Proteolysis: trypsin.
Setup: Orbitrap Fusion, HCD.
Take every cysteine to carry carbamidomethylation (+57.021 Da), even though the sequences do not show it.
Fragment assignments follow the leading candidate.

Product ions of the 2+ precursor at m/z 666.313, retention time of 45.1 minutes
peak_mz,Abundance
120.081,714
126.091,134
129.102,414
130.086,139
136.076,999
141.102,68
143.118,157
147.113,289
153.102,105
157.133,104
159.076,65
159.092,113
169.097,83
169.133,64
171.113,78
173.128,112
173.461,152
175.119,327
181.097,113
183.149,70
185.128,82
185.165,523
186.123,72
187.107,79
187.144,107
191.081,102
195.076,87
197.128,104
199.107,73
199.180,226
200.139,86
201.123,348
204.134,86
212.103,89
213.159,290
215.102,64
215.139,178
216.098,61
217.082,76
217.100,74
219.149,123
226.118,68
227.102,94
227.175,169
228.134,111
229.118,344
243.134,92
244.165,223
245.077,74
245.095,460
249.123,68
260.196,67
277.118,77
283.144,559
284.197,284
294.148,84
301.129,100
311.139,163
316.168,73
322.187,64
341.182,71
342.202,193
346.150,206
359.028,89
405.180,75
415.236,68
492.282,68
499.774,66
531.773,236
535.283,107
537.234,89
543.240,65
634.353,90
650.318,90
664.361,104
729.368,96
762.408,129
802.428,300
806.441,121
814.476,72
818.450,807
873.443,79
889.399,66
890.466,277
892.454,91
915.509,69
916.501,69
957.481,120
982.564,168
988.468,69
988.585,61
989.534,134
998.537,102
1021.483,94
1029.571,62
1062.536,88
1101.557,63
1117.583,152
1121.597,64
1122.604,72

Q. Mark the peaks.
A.
y(1) +K 147.113
y(2) +M[Oxidation] 294.148
y(4) +DQ 537.234
y(5) +I 650.318
y(8) +EEL 1021.483
b(2) +YF 311.139
y(1)-H2O 129.102
y(1)-NH3 130.086
y(2)-NH3 277.118
y(3)-NH3 405.180
y(8)-CH4SO 957.481
a(2) 283.144
internal-LID 342.202
immonium F 120.081
immonium Y 136.076

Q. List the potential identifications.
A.
1. YFEELIDQM[Oxidation]K, probability 99%